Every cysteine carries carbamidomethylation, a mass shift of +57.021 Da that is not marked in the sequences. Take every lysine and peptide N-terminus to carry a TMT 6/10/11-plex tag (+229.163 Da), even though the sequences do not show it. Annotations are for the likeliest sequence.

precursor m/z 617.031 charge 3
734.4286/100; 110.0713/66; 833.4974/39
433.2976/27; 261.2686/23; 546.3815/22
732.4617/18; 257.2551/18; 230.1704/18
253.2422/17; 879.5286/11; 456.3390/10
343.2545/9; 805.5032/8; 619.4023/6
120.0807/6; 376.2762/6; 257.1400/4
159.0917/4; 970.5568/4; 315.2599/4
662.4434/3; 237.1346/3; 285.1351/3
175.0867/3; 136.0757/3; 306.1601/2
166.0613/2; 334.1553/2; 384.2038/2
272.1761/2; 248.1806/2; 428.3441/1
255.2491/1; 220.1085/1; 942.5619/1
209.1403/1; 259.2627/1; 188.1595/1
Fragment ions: 734.4286 -> b4 | 110.0713 -> immonium H | 833.4974 -> b5 | 433.2976 -> y2 | 546.3815 -> y3 | 732.4617 -> y4 | 230.1704 -> cleaved tag | 879.5286 -> y5 | 456.3390 -> b2 | 343.2545 -> b1 | 805.5032 -> a5 | 619.4023 -> b3 | 120.0807 -> immonium F | 376.2762 -> y1 | 257.1400 -> internal-HF-CO | 159.0917 -> immonium W | 970.5568 -> b6 | 315.2599 -> a1 | 237.1346 -> internal-VH | 285.1351 -> internal-HF | 136.0757 -> immonium Y | 306.1601 -> internal-FW-CO | 334.1553 -> internal-FW | 384.2038 -> internal-VHF | 428.3441 -> a2 | 942.5619 -> a6 | 209.1403 -> internal-VH-CO
Interpretation: LLYDVHFWIGK
Match confidence: 0.99
Runners-up: nothing close
Modified residues: only the fixed ones; Chemical formula: C86[13C]8H139N17[15N]2O19; Share of listed intensity explained: 84%; Backbone bonds with an ion: 10 of 10; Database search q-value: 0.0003; Source protein: Actin-modulator (MGAL_10B092197A, A0A8B6E885); Precursor neutral mass: 1848.071 Da

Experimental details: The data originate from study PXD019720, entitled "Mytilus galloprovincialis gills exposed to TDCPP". Organism(s): Mytilus galloprovincialis. The sample: run type: fraction series; material: gills; mixed conditions: control, solvent control (acetone) and TDCPP 10 µg/L at 7 and 28 days; extract: high pH reversed-phase peptide fraction; fraction: fraction 8. Proteolysis was carried out with trypsin. What were the spectra measured on? LTQ Orbitrap Elite.